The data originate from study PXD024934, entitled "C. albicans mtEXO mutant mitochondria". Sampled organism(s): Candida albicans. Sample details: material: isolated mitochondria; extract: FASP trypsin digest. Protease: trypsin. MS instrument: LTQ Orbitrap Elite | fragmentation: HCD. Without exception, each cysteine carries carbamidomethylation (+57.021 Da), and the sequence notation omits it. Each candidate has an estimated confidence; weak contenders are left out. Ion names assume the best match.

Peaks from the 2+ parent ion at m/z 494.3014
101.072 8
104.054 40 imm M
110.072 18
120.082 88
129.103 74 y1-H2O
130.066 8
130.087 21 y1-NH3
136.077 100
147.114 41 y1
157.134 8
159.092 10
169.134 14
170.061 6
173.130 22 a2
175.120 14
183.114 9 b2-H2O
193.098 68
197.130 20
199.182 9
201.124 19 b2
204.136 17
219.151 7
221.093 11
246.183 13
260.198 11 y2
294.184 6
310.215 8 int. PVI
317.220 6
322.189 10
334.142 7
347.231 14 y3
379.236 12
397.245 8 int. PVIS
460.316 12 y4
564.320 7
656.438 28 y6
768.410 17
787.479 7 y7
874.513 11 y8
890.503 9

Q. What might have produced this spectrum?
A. ISMPVISIK - 99%

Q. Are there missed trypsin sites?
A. Missed cleavages: none.

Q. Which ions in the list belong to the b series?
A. b2.

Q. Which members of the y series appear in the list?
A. y1, y2, y3, y4, y6, y7 and y8.